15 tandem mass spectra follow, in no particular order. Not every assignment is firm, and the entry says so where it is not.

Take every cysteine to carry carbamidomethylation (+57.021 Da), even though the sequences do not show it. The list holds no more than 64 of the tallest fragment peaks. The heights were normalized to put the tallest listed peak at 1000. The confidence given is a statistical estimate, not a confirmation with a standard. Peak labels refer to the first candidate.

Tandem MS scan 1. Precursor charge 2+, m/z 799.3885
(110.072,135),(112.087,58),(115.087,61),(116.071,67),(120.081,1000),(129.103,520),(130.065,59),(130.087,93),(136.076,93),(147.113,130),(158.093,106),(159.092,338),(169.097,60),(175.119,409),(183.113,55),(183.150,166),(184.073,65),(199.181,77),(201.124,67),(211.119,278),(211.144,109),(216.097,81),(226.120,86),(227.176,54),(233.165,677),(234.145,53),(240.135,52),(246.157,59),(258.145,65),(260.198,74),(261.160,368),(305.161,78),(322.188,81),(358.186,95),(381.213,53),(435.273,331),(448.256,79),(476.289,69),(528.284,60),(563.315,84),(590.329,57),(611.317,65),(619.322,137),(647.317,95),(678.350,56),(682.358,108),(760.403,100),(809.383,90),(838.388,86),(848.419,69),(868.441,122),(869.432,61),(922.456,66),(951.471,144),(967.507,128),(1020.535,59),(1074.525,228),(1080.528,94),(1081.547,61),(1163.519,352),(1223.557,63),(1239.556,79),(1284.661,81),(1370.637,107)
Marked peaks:
175.119	y1
322.188	y2
435.273	y3
678.350	y5
838.388	y6
951.471	y7
1080.528	y8
1223.557	y9
1370.637	y10
647.317	b5
760.403	b6
1163.519	b9
158.093	y1-NH3
305.161	y2-NH3
211.119	b2-NH3
358.186	b3-NH3
619.322	a5
112.087	imm. R-NH3
120.081	imm. F
Proposed sequence: ARFE(me)ELCQDLFR
Certainty: 0.75
Next best: ARFEE(me)LCQDLFR, probability 0.15
The peaks do not settle the modification site.

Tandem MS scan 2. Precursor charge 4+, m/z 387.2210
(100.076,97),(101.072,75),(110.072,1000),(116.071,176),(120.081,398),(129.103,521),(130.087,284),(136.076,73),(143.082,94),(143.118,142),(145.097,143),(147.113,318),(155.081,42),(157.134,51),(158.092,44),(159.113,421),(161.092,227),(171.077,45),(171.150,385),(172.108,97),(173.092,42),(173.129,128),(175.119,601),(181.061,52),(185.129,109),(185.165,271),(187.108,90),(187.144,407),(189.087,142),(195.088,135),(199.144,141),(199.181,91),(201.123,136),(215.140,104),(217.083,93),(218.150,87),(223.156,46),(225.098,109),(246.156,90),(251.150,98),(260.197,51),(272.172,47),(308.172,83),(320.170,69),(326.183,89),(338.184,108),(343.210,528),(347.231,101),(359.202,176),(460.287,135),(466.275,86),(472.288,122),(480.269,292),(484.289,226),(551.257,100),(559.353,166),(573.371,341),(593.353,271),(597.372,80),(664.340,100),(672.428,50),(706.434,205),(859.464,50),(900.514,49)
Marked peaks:
147.113	y1
260.197	y2
187.144	y3²⁺
129.103	y1-H2O
130.087	y1-NH3
Proposed sequence: KSAEDLANRDALLK with an M+2 precursor
Certainty: 0.55
Next best: n/a

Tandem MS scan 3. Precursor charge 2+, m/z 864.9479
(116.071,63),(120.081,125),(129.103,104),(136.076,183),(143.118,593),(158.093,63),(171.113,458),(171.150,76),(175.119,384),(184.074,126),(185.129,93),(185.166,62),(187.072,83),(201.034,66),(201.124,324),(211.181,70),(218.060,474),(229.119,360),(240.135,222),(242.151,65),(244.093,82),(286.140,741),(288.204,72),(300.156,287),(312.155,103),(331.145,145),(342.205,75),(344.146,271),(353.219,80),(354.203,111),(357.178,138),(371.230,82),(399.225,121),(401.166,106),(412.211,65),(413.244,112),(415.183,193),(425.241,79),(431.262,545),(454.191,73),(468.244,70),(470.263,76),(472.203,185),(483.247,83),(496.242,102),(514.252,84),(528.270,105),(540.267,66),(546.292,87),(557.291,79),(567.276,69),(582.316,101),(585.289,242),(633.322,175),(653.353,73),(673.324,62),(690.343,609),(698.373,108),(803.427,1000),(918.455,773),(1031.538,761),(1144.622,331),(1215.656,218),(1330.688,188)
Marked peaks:
175.119	y1
288.204	y2
431.262	y3
546.292	y4
633.322	y5
690.343	y6
803.427	y7
918.455	y8
1031.538	y9
1144.622	y10
1215.656	y11
1330.688	y12
171.113	b2
286.140	b3
399.225	b4
514.252	b5
585.289	b6
698.373	b7
158.093	y1-NH3
496.242	b5-H2O
567.276	b6-H2O
143.118	a2
371.230	a4
557.291	a6
185.129	internal-AL
187.072	internal-DA
201.124	internal-ID-CO
229.119	internal-ID
300.156	internal-LDA
342.205	internal-IDL
344.146	internal-DLD
415.183	internal-DLDA
Proposed sequence: GIDLDALLDLGSDE(me)LR
Certainty: 0.90
Next best: n/a
Modified residues: methylation on E14 | Chemical formula: C74H125N19O28

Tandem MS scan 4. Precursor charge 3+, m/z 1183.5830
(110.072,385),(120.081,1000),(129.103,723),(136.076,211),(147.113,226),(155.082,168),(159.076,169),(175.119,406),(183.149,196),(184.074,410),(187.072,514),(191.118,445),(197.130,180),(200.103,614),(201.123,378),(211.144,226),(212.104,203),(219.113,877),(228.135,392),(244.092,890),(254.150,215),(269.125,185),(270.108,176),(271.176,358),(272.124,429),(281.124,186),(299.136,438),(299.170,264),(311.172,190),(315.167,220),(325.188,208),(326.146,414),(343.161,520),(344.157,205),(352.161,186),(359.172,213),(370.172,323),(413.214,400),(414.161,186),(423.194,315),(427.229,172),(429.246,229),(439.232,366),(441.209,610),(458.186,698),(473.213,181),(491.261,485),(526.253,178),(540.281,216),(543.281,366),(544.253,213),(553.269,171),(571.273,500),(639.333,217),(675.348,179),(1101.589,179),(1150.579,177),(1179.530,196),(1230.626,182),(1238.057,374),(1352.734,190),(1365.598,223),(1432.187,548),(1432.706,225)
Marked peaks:
147.113	y1
491.261	y4
1179.530	y9
1365.598	y10
219.113	b2
675.348	b8
129.103	y1-H2O
191.118	a2
200.103	internal-GAA
212.104	internal-PGG
228.135	internal-GAV
254.150	internal-VPG
299.136	internal-PGGS
299.170	internal-AVGA
311.172	internal-VPGG
325.188	internal-AVPG
326.146	internal-TNQ-H2O
344.157	internal-TNQ
370.172	internal-PGGSA
441.209	internal-PGGSAA
110.072	imm. H
120.081	imm. F
136.076	imm. Y
Proposed sequence: AFLSAGGAVGAAVPGGSAAVAGTNQVWHSYWDWASK with an M+2 precursor
Certainty: 0.55
Next best: n/a

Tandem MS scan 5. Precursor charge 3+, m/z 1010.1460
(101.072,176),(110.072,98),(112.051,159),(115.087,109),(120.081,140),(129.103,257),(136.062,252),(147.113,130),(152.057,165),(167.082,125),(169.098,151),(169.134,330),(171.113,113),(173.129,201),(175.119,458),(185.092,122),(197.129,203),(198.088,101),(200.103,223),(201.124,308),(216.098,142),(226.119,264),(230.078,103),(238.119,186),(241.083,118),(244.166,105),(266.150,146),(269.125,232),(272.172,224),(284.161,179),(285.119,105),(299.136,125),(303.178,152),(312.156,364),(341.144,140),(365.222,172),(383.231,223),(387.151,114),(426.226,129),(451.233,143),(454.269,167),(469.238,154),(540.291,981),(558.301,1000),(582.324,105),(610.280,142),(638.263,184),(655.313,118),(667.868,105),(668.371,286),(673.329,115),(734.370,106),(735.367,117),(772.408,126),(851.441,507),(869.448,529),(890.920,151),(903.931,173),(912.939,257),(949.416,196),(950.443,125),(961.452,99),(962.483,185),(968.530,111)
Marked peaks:
175.119	y1
303.178	y3
558.301	y6
673.329	y7
869.448	y9
968.530	y10
201.124	b2
540.291	y6-H2O
655.313	y7-H2O
851.441	y9-H2O
426.226	y9-H2O²⁺
469.238	b5-H2O
582.324	b6-H2O
173.129	a2
244.166	a3
198.088	internal-ASG-H2O
216.098	internal-ASG
299.136	internal-PSN
312.156	internal-PVD
341.144	internal-PQD
101.072	imm. Q
Proposed sequence: TVAQSIPVDPSNPQDGS(ph)DGIVPVDPASGAR with an M+2 precursor
Certainty: 0.30
Next best: TVAQS(ph)IPVDPSNPQDGSDGIVPVDPASGAR with an M+2 precursor, probability 0.30; TVAQSIPVDPS(ph)NPQDGSDGIVPVDPASGAR with an M+2 precursor, probability 0.20
The peaks do not settle the modification site.

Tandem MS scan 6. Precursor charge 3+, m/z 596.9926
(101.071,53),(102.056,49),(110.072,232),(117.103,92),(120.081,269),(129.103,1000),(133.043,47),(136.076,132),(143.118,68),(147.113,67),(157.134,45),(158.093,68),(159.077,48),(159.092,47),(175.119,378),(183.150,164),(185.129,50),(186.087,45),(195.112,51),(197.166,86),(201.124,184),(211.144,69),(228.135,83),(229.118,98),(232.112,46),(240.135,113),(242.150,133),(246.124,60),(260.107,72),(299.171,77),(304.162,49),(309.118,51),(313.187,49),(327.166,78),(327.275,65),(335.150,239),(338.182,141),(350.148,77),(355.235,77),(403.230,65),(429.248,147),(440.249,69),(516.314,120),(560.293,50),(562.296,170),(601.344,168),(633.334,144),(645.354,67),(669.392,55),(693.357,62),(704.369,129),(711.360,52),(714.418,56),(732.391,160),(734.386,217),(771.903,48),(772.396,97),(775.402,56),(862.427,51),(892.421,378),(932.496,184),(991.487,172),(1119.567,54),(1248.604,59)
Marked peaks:
175.119	y1
304.162	y2
403.230	y3
516.314	y4
645.354	y5
732.391	y6
892.421	y7
991.487	y8
1119.567	y9
560.293	y9²⁺
669.392	b6
158.093	y1-NH3
771.903	y13-H2O²⁺
772.396	y13-NH3²⁺
211.144	b2-NH3
299.171	internal-VQA
313.187	internal-QAL
101.071	imm. Q
102.056	imm. E
133.043	imm. C(cam)
Proposed sequence: KVQALEKVCSELVER with an M+1 precursor
Certainty: 0.99
Next best: n/a
Modified residues: only the fixed ones | Chemical formula: C76H134N22O25S

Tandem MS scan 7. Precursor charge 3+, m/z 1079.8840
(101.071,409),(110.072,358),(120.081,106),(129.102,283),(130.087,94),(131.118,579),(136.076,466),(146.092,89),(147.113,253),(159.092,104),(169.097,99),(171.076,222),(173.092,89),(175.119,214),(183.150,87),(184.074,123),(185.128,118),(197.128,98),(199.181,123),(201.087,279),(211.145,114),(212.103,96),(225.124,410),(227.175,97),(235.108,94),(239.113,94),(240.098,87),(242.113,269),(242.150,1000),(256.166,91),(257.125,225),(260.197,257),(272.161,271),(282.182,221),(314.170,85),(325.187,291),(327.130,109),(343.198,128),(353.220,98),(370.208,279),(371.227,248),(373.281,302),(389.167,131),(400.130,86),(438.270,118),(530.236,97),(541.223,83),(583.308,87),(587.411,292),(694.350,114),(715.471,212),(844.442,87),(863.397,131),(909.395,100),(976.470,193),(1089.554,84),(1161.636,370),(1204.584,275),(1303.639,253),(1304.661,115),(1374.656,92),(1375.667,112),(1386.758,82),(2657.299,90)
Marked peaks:
147.113	y1
260.197	y2
373.281	y3
587.411	y5
715.471	y6
1304.661	y23²⁺
242.150	b2
370.208	b3
530.236	b4
129.102	y1-H2O
130.087	y1-NH3
225.124	b2-NH3
325.187	internal-IQT-H2O
343.198	internal-IQT
101.071	imm. Q
110.072	imm. H
136.076	imm. Y
Proposed sequence: LQQCVGDLATHVYYADQISDMIQTILLK with an M+1 precursor
Certainty: 0.90
Next best: n/a
Modified residues: only the fixed ones | Chemical formula: C143H230N36O45S2

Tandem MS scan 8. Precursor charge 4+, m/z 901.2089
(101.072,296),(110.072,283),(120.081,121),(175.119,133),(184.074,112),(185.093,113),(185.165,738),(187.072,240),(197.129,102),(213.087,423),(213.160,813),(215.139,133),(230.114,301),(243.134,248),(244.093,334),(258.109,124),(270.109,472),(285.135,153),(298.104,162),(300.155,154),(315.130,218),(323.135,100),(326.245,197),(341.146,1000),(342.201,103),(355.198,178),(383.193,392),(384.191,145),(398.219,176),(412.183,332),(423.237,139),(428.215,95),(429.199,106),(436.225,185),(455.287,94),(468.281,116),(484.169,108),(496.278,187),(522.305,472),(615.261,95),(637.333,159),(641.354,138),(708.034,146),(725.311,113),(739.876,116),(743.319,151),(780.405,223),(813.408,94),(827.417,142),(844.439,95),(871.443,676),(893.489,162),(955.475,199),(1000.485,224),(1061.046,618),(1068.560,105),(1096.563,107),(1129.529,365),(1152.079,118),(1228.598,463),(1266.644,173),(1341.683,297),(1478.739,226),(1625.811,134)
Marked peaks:
175.119	y1
423.237	y3
522.305	y4
637.333	y5
871.443	y7
436.225	y7²⁺
1000.485	y8
1129.529	y9
1228.598	y10
1341.683	y11
1478.739	y12
739.876	y12²⁺
1625.811	y13
813.408	y13²⁺
1061.046	y18²⁺
1096.563	y19²⁺
1266.644	y22²⁺
213.160	b2
326.245	b3
455.287	b4
641.354	b6
827.417	b8
955.475	b9
1068.560	b10
1152.079	y20-NH3²⁺
185.165	a2
185.093	internal-PD-CO
187.072	internal-EG
213.087	internal-PD
215.139	internal-LE-CO
243.134	internal-LE
244.093	internal-DQ
258.109	internal-GEA
270.109	internal-PGD
285.135	internal-FH
300.155	internal-LEG
315.130	internal-ADQ
341.146	internal-PDQ
342.201	internal-VLE
383.193	internal-PGDL
398.219	internal-IFH
412.183	internal-PDQA
428.215	internal-ADQL
429.199	internal-LEGE
496.278	internal-PGDLI
101.072	imm. Q
110.072	imm. H
120.081	imm. F
Proposed sequence: IVLEGEADQLPDQAPGDLIFHLVEEPHDVFTR with an M+2 precursor
Certainty: 0.99
Next best: n/a
Modified residues: none | Chemical formula: C162H247N41O52

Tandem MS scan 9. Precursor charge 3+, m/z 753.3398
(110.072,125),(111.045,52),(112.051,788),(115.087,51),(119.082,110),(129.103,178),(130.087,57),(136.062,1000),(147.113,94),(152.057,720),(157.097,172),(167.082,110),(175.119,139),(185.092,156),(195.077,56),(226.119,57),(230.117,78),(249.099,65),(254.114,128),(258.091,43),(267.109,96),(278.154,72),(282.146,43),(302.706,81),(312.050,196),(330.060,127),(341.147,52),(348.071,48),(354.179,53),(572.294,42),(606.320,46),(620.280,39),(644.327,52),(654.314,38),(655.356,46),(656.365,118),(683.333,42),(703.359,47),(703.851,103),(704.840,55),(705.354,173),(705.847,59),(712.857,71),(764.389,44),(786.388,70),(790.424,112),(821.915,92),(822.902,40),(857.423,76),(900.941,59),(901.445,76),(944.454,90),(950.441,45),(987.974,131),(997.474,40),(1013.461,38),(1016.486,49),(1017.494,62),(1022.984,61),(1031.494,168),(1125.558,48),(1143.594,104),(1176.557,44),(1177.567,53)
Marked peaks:
175.119	y1
606.320	y6
764.389	y8
185.092	b2
1017.494	y11-H3PO4
644.327	y13-H3PO4²⁺
712.857	y14-H3PO4²⁺
786.388	y15-H3PO4²⁺
821.915	y16-H3PO4²⁺
857.423	y17-H3PO4²⁺
900.941	y18-H3PO4²⁺
944.454	y19-H3PO4²⁺
987.974	y20-H3PO4²⁺
1031.494	y21-H3PO4²⁺
167.082	b2-H2O
254.114	b3-H2O
341.147	b4-H2O
157.097	a2
110.072	imm. H
901.445	y18-H3PO4²⁺ iso1
Proposed sequence: PSSSSAAFHNRPSS(ph)SASVASSR with an M+1 precursor
Certainty: 0.65
Next best: PSSSSAAFHNRPS(ph)SSASVASSR with an M+1 precursor, probability 0.30
The peaks do not settle the modification site.

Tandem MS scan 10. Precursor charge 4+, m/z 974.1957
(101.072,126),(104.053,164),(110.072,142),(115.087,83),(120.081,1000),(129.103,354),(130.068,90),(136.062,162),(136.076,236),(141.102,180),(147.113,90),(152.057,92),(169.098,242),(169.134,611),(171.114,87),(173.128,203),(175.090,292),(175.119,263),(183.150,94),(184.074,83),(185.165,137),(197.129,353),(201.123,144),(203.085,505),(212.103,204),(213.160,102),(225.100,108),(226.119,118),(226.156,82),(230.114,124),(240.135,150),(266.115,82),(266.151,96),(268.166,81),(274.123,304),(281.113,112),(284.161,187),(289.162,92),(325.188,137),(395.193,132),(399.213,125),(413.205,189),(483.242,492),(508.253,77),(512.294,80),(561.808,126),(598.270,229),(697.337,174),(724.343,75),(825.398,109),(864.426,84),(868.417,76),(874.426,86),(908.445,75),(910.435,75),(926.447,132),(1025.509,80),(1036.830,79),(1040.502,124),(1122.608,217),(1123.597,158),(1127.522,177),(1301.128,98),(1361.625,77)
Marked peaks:
175.119	y1
289.162	y2
483.242	y4
598.270	y5
697.337	y6
825.398	y7
413.205	y7²⁺
926.447	y8
1040.502	y9
1127.522	y10
1361.625	y12
1301.128	y23²⁺
203.085	b2
274.123	b3
908.445	y8-H2O
175.090	a2
240.135	internal-AAP
266.151	internal-PVS-H2O
268.166	internal-APV
284.161	internal-PVS
325.188	internal-PNL
101.072	imm. Q
104.053	imm. M
110.072	imm. H
136.076	imm. Y
Proposed sequence: MAAPVSEPNLGGS(ph)PPRNHQAPVQDAYSNTQVDGHNR with an M+2 precursor
Certainty: 0.60
Next best: MAAPVS(ph)EPNLGGSPPRNHQAPVQDAYSNTQVDGHNR with an M+2 precursor, probability 0.15; MAAPVSEPN(deam)LGGS(ph)PPRNHQAPVQDAYSNTQVDGHNR with an M+1 precursor, probability 0.05

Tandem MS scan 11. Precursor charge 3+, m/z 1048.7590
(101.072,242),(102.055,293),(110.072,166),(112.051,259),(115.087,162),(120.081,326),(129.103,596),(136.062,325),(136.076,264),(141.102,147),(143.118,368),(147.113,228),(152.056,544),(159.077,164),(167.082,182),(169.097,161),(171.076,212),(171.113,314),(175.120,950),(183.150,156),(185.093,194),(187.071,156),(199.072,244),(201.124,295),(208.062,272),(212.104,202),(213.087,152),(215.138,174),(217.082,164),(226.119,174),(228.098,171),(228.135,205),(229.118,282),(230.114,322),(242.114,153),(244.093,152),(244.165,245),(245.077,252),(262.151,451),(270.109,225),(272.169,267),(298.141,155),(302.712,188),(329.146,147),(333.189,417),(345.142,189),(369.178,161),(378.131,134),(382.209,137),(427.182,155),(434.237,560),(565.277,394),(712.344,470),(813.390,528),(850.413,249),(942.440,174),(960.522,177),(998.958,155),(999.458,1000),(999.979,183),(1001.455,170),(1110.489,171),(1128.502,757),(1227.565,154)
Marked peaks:
175.120	y1
262.151	y2
333.189	y3
434.237	y4
565.277	y5
712.344	y6
813.390	y7
942.440	y8
999.458	y9
1128.502	y10
1227.565	y11
171.113	b2
1110.489	y10-H2O
382.209	b4-H2O
143.118	a2
244.165	a3
159.077	internal-SA
187.071	internal-EG
201.124	internal-DI-CO
212.104	internal-TQ-H2O
215.138	internal-LT
217.082	internal-DE-CO
229.118	internal-DI
230.114	internal-TQ
244.093	internal-QD
245.077	internal-DE
345.142	internal-TQD
101.072	imm. Q
102.055	imm. E
120.081	imm. F
Proposed sequence: GLTQDEEDEDDITSAS(ph)EVEGETFMTASR with an M+2 precursor
Certainty: 0.35
Next best: GLTQDEEDEDDITS(ph)ASEVEGETFMTASR with an M+2 precursor, probability 0.30; GLT(ph)QDEEDEDDITSASEVEGETFMTASR with an M+2 precursor, probability 0.10; GLTQDEEDEDDIT(ph)SASEVEGETFMTASR with an M+2 precursor, probability 0.10
The peaks do not settle the modification site.

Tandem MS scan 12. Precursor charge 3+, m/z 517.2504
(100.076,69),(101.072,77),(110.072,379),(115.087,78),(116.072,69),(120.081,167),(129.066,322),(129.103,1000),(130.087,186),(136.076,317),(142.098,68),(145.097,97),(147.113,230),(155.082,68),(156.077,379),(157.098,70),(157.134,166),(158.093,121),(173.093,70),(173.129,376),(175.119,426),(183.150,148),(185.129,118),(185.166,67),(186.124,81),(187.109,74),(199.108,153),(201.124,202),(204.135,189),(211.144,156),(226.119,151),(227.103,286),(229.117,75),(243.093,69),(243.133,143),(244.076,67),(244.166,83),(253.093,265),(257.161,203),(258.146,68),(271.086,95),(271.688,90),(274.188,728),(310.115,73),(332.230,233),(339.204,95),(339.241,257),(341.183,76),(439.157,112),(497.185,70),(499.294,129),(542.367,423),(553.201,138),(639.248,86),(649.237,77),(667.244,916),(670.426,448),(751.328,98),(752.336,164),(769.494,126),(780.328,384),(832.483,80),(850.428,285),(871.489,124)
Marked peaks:
147.113	y1
871.489	y8
129.103	y1-H2O
130.087	y1-NH3
258.146	y2-H2O
271.086	b2-H2O
497.185	b4-H2O
101.072	a1
136.076	imm. Y
Proposed sequence: QCPEYPDKAALEK with an M+1 precursor
Certainty: 0.60
Next best: n/a

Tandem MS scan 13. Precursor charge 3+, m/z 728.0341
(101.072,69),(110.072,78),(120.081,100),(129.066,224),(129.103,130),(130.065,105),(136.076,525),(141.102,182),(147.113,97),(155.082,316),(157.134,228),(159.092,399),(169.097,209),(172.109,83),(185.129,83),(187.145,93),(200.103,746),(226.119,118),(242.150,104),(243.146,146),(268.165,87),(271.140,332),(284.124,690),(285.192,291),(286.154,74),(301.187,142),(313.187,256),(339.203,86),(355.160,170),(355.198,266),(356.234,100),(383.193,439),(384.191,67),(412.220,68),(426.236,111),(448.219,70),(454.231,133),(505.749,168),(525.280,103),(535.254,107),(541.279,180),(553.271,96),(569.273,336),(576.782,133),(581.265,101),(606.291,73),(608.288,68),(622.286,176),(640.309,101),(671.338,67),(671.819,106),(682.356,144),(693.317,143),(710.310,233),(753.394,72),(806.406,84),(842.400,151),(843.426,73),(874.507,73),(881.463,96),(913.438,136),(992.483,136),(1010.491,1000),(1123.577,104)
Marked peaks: no assignments
Proposed sequence: no confident match

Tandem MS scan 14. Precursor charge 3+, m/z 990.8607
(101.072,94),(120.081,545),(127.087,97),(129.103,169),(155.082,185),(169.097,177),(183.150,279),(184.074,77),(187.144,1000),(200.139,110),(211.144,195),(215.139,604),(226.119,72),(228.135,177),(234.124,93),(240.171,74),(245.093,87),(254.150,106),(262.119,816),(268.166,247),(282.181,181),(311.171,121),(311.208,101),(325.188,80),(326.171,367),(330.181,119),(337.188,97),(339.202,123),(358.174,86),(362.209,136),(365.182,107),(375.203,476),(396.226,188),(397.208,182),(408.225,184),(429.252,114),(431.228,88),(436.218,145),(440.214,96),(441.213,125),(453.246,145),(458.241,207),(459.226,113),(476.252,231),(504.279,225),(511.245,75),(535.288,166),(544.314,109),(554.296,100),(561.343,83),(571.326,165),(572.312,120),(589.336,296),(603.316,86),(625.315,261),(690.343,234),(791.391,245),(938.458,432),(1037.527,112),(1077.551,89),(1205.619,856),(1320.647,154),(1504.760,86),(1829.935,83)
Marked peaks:
504.279	y5
690.343	y7
791.391	y8
938.458	y9
1037.527	y10
1205.619	y12
603.316	y12²⁺
1320.647	y13
1504.760	y15
1829.935	y18
215.139	b2
362.209	b3
476.252	b4
589.336	b5
129.103	y1-H2O
458.241	b4-H2O
459.226	b4-NH3
571.326	b5-H2O
572.312	b5-NH3
187.144	a2
561.343	a5
127.087	internal-GP-CO
155.082	internal-GP
169.097	internal-PA
183.150	internal-PL-CO
200.139	internal-NL-CO
211.144	internal-PL
228.135	internal-NL
234.124	internal-FN-CO
254.150	internal-VGP
262.119	internal-FN
268.166	internal-GPL
282.181	internal-PLA
325.188	internal-NPL
326.171	internal-PLD
339.202	internal-GPLA
358.174	internal-GGKD
375.203	internal-IFN
396.226	internal-PLAN
397.208	internal-PLDA
440.214	internal-NPLD
120.081	imm. F
Proposed sequence: TIFNLVGPLANPLDALDPAVFTGEGGKDK with an M+1 precursor
Certainty: 0.90
Next best: n/a
Modified residues: none | Chemical formula: C135H213N33O42

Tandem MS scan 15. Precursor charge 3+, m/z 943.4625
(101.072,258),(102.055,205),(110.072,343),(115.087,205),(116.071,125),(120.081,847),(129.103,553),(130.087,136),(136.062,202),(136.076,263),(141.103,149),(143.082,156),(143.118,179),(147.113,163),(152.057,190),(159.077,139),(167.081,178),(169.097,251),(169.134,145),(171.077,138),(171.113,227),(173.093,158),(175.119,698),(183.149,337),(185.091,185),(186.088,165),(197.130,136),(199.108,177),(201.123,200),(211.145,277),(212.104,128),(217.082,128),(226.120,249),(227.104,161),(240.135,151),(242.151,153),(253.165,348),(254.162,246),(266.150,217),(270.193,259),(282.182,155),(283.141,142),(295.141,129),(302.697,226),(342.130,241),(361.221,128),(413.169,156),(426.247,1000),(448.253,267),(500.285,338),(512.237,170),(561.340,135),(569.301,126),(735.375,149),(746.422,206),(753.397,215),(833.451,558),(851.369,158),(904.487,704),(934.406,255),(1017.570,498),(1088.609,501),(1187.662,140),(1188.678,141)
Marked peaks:
175.119	y1
361.221	y3
448.253	y4
561.340	y5
746.422	y7
833.451	y8
904.487	y9
1017.570	y10
1088.609	y11
270.193	b2
500.285	y10-H2O²⁺
253.165	b2-NH3
242.151	internal-AVA
102.055	imm. E
Proposed sequence: IRPS(ph)EATNSASEGTSAVAIASNALSSVR with an M+2 precursor
Certainty: 0.25
Next best: IRPSEATNS(ph)ASEGTSAVAIASNALSSVR with an M+2 precursor, probability 0.20; IRPSEAT(ph)NSASEGTSAVAIASNALSSVR with an M+2 precursor, probability 0.20; IRPSEATNSAS(ph)EGTSAVAIASNALSSVR with an M+2 precursor, probability 0.10
The peaks do not settle the modification site.

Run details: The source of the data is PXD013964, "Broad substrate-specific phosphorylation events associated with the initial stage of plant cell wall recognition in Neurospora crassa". Sample from Neurospora crassa. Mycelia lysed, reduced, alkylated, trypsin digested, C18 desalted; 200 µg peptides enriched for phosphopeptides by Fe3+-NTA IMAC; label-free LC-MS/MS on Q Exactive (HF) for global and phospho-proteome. The peptides come from proteins digested with trypsin.